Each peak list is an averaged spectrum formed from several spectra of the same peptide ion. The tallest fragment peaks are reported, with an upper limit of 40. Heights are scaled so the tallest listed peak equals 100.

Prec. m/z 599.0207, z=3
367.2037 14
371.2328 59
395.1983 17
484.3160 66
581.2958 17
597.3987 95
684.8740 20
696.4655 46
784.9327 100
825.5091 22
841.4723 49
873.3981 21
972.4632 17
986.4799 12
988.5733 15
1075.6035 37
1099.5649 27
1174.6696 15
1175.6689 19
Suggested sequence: ILSLGHVSYEVLLPVR (99%)
Modifications: none | Molecular formula: C84H139N21O22 | Calculated monoisotopic mass: 1794.0404 Da | Backbone bonds with an ion: 11 of 15 | Order taken from the database: S3-L4, P14-R16
Peaks accounted for:
371.23: y3
597.40: y5
696.47: y6
825.51: y7
988.57: y8
1075.60: y9
1174.67: y10
684.87: y12 2+
784.93: y14 2+
841.47: y15 2+
484.32: b5
1099.56: b10
395.20: int SLGH
1175.67: y10 isotope

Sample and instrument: Sample origin: Zea mays. The fragments were produced by CID.